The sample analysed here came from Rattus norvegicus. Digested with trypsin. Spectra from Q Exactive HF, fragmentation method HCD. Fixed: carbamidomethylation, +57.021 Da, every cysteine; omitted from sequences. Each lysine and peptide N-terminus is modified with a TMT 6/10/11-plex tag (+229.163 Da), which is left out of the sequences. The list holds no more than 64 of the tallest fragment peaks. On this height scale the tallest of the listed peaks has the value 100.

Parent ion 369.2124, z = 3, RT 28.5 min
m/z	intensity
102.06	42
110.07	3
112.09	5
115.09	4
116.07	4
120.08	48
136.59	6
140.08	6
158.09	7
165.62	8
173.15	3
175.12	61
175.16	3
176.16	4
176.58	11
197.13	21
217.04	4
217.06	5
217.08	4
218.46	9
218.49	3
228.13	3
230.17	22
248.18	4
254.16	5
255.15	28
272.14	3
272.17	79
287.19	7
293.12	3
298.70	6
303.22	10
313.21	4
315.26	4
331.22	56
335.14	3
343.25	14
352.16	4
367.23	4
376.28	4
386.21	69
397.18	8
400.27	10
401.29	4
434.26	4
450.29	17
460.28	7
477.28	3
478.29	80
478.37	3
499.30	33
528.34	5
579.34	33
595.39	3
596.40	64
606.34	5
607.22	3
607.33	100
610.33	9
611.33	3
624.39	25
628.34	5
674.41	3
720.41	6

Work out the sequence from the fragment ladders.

For precursor m/z 369.2124 and charge 3+: neutral mass 1104.615 Da.

The y series goes from the C-terminus, and its starting value is water plus a proton (19.018):
y1 175.12: +156.10 = R
y2 272.17: +97.05 = P
y3 386.21: +114.04 = N
y4 499.30: +113.09 = L/I
y5 628.34: +129.04 = E
Last y ion to whole peptide (MH+): 477.28 = a mass that would fit F + T, after taking off the terminal +229.16

b ladder, starting at 1.007 for a proton, read from the N-terminus:
b1 331.22: +330.21 = T with the terminal +229.16
b2 478.29: +147.07 = F
b3 607.33: +129.04 = E
b4 720.41: +113.08 = L/I
The gap from the last b ion to the whole peptide (MH+, less water) is 367.20, which corresponds to an open gap

TFEINPR matches; calculated mass 1104.613 Da. These steps cannot tell L from I.

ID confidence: firm, 99%
Peaks accounted for: y(1) at 175.12; y(2) at 272.17; y(2)(2+) at 136.59; y(3) at 386.21; y(4) at 499.30; y(5) at 628.34; b(1) at 331.22; b(2) at 478.29; b(3) at 607.33; b(4) at 720.41; y(1)-17 at 158.09; y(2)-17 at 255.15; y(5)-18 at 610.33; b(2)-18 at 460.28; a(1) at 303.22; a(2) at 450.29; a(3) at 579.34; int. IN at 228.13; imm(E) at 102.06; imm(R-17) at 112.09; imm(F) at 120.08; tag ion at 230.17